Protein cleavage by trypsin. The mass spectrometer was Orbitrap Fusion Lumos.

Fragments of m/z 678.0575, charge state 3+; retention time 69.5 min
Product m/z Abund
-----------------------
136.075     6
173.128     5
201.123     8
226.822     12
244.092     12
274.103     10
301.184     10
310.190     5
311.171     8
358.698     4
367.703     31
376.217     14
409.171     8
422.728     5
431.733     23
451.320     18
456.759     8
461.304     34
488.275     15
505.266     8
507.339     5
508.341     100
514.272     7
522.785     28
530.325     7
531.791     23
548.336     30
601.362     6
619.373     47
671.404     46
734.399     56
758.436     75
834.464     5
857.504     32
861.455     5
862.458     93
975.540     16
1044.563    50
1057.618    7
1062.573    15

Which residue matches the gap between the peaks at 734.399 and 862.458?
Here the gap is 128.059, a match for glutamine (Q) with its residue mass of 128.059.

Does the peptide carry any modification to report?
Yes, the following: a TMTpro tag on the N-terminus and a TMTpro tag on K14.

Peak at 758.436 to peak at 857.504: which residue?
The separation is 99.068, consistent with valine (V) at residue mass 99.068.

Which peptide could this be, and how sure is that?
1. (+304.21)-GVSADQISIVSYGK(+304.21)	firm

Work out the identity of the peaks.
451.320: y1
508.341: y2
671.404: y3
758.436: y4
857.504: y5
1057.618: y7
461.304: b2
548.336: b3
619.373: b4
734.399: b5
862.458: b6
975.540: b7
1062.573: b8
530.325: b3-H2O
601.362: b4-H2O
1044.563: b8-H2O
834.464: a6
173.128: int IS-CO
201.123: int IS
244.092: int DQ
274.103: int SAD
136.075: Imm-Y

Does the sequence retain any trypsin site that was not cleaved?
No, none.

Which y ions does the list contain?
y1, y2, y3, y4, y5 and y7.

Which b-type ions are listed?
b2, b3, b4, b5, b6, b7 and b8.

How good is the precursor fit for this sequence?
Theoretical m/z = 678.0572, thus error = +0.5 ppm.